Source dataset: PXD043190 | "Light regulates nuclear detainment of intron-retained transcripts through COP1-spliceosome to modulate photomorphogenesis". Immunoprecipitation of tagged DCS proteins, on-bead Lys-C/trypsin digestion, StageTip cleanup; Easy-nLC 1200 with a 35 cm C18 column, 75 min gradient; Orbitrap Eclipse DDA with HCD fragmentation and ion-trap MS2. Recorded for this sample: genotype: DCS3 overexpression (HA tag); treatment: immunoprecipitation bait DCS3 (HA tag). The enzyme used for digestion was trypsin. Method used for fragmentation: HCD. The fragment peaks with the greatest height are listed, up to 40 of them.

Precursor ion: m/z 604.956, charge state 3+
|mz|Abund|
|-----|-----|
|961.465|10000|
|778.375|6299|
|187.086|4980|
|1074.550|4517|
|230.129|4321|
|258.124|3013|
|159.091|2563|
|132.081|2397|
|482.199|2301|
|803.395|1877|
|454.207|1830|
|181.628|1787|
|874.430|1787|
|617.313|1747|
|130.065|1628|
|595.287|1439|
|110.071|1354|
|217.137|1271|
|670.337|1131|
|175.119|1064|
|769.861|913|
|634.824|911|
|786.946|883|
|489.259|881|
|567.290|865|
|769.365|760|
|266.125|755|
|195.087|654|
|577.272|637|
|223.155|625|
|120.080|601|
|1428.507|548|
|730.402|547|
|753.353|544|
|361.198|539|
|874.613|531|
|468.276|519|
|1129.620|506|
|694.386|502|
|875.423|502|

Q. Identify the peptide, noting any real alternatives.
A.
1) AWSEAGHISAWQQWR (near certain)

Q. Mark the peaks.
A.
110.071	H immonium
159.091	W immonium
175.119	y1
195.087	internal-GH
230.129	a2
258.124	b2
266.125	internal-AGH
361.198	y2
489.259	y3
617.313	y4
634.824	y10^2+
670.337	y11^2+
769.365	y13-H2O^2+
769.861	y13-NH3^2+
778.375	y13^2+
803.395	y5
874.430	y6
961.465	y7
1074.550	y8

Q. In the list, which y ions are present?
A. y1, y2, y3, y4, y5, y6, y7, y8, y10, y11 and y13.

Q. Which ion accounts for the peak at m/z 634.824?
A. m/z 634.824 = y10^2+; the last 10 residues (GHISAWQQWR), charge 2+.

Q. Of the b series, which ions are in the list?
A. b2.

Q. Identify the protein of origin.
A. Beta-galactosidase (lacZ, P00722, Escherichia coli), residues 708 to 722.